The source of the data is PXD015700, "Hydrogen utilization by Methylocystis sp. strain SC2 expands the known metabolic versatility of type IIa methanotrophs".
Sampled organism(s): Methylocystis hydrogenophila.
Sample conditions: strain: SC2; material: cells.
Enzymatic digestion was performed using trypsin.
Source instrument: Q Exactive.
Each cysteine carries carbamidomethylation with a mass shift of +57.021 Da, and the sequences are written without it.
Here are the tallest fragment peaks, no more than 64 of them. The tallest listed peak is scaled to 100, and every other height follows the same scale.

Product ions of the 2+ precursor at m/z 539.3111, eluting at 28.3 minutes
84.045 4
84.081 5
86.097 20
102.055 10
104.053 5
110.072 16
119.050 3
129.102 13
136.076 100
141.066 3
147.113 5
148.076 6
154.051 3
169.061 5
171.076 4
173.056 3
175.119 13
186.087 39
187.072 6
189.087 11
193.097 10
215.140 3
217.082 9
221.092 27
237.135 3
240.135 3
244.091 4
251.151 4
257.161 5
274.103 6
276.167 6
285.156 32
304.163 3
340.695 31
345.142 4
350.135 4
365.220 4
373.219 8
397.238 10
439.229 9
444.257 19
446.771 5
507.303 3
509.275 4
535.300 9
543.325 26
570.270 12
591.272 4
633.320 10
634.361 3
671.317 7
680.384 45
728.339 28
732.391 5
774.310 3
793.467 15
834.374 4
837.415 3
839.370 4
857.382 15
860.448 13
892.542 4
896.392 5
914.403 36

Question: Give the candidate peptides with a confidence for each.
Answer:
* ANVIHVAPTR: 99%

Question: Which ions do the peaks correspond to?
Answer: imm L/I (86.097); imm H (110.072); b2-NH3 (169.061); y1 (175.119); b2 (186.087); internal HV (237.135); internal IH (251.151); a3 (257.161); y2 (276.167); b3 (285.156); y6 2+ (340.695); y3 (373.219); y7 2+ (397.238); y4 (444.257); y8 2+ (446.771); a5 (507.303); b5 (535.300); y5 (543.325); b6 (634.361); y6 (680.384); y7 (793.467); y8 (892.542)

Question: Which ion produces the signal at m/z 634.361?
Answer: m/z: 634.361 | Ion: b6 | Description: the first 6 residues (ANVIHV), charge 1+